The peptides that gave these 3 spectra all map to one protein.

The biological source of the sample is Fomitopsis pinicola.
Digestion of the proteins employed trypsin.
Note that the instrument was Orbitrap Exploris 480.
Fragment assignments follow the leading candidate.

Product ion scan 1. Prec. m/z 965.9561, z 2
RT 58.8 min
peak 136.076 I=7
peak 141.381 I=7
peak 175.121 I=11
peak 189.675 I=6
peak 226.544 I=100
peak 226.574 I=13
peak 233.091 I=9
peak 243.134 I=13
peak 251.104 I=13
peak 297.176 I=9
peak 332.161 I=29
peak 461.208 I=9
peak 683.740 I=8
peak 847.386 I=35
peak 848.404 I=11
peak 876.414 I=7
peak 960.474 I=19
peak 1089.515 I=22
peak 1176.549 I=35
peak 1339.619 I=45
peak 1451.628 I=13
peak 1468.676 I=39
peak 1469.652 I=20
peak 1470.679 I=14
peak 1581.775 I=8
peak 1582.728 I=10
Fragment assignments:
* 175.121 = y1 +R
* 847.386 = y7
* 960.474 = y8 +I
* 1089.515 = y9 +E
* 1176.549 = y10 +S
* 1339.619 = y11 +Y
* 1468.676 = y12 +E
* 251.104 = b2 +YS
* 1451.628 = y12-NH3
* 233.091 = b2-H2O
* 332.161 = b3-H2O
* 243.134 = int IE
* 136.076 = immonium Y
Top candidate: YSVIEYSEISQEQAER
Certainty: confident

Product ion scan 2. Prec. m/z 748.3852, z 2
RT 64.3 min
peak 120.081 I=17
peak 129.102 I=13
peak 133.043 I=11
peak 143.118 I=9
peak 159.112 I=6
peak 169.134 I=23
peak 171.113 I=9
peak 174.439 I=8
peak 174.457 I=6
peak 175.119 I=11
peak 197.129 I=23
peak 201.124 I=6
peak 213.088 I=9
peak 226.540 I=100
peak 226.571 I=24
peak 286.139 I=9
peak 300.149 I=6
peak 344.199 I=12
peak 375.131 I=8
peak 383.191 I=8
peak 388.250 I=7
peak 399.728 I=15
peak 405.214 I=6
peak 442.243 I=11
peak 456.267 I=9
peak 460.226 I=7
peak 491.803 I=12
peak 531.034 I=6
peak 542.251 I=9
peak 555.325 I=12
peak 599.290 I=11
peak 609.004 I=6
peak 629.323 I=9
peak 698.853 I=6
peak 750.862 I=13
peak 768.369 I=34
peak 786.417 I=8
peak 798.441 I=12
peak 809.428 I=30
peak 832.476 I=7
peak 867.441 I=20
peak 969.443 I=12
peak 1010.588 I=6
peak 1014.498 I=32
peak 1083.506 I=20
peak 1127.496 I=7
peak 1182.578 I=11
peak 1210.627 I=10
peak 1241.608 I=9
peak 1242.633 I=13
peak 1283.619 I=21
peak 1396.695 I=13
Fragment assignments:
* 388.250 = y3 +IQK
* 768.369 = y6 +GYC[Carbamidomethyl]
* 867.441 = y7 +V
* 1014.498 = y8 +F
* 1210.627 = y10 +PV
* 1396.695 = y12 +AD
* 698.853 = y12(2+)
* 171.113 = b2 +VA
* 286.139 = b3 +D
* 383.191 = b4 +P
* 629.323 = b6 +VF
* 129.102 = y1-H2O
* 143.118 = a2
* 344.199 = int PVF
* 120.081 = immonium F
* 133.043 = immonium C(cam)
Top candidate: VADPVFVGYC[Carbamidomethyl]IQK
Certainty: confident

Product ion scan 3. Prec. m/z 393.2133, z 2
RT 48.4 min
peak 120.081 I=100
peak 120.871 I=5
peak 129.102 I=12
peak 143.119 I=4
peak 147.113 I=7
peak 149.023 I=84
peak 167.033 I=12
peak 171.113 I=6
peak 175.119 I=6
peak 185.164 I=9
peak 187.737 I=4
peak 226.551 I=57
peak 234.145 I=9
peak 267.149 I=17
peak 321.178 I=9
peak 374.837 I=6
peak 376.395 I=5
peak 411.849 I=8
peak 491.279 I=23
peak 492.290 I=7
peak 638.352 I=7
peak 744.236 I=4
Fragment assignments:
* 147.113 = y1 +K
* 234.145 = y2 +S
* 321.178 = y3 +S
* 491.279 = y5 +GL
* 638.352 = y6 +F
* 129.102 = y1-H2O
* 267.149 = a2
* 143.119 = int GL-CO
* 171.113 = int GL
* 120.081 = immonium F
Top candidate: FFGLSSK
Certainty: confident

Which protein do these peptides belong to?
UDP-N-acetylglucosamine diphosphorylase (FOMPIDRAFT_1150677, S8DVN1, Fomitopsis schrenkii).

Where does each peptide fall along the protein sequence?
FFGLSSK (185-191), VADPVFVGYCIQK (268-280), YSVIEYSEISQEQAER (308-323).

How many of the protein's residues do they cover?
36 out of 491 residues (7%).